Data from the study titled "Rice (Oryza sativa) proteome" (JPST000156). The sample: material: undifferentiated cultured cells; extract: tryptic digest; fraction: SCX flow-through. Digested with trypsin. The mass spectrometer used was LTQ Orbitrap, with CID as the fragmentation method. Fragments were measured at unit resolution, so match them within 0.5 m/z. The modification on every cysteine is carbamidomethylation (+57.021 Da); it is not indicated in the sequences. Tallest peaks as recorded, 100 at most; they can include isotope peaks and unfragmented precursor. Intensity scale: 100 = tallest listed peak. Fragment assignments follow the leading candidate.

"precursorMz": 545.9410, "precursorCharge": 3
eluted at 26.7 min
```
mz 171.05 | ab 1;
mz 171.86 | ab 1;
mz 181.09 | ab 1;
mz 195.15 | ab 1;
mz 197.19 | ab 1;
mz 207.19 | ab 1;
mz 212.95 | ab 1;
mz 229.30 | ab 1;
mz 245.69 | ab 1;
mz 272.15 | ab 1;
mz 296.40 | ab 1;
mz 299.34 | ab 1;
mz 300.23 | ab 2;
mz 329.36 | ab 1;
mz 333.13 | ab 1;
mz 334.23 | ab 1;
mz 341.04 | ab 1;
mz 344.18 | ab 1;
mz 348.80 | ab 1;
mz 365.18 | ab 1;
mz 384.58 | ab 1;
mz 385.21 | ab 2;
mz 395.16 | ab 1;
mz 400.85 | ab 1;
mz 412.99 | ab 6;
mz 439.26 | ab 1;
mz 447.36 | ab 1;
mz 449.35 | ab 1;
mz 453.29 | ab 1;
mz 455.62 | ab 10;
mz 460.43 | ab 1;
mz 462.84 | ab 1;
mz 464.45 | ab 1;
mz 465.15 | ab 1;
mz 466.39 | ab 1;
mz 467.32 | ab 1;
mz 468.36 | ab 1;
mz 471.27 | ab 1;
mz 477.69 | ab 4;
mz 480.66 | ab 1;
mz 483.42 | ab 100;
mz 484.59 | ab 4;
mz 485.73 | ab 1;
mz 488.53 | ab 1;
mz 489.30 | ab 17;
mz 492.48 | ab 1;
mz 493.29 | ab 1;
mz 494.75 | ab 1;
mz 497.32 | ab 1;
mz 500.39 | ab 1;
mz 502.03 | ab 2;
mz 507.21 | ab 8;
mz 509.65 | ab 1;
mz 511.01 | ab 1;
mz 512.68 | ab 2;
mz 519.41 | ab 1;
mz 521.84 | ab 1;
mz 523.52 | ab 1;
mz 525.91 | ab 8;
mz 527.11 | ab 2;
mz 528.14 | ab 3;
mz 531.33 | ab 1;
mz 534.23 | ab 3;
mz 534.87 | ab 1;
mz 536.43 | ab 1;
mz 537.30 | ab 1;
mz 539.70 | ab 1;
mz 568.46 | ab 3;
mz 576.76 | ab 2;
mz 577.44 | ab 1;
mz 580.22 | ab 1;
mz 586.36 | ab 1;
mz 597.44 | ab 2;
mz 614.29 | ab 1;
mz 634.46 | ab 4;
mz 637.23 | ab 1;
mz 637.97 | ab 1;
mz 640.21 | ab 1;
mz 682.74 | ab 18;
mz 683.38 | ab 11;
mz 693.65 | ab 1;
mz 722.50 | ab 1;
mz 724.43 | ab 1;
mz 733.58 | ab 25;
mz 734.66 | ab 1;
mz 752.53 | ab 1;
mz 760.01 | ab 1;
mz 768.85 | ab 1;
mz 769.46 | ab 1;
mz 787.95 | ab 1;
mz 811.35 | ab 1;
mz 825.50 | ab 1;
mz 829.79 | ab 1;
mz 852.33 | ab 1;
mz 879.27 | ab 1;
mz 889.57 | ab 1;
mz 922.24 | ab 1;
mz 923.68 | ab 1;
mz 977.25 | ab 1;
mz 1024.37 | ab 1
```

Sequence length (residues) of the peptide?
Residue count: 15.

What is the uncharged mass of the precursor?
Evaluating 3 × (m/z − 1.00728) gives 1634.801 Da.

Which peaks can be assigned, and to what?
| m/z | ion |
|---|---|
| 477.69 | y(8)++ |
| 634.46 | y(11)++ +DQA |
| 682.74 | y(12)++ +P |
| 455.62 | y(12)+++ |
| 733.58 | y(13)++ +T |
| 489.30 | y(13)+++ |
| 683.38 | b(7) |
| 483.42 | y(13)-H2O+++ |
| 507.21 | y(14)-H2O+++ |

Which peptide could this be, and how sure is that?
VATPDQAQEVHDGLR
Conf.: confident, 99%
Also possible: none

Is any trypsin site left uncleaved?
None present.

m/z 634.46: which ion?
You are looking at y(11)++ at m/z 634.46, which corresponds to the last 11 residues (DQAQEVHDGLR), charge 2+.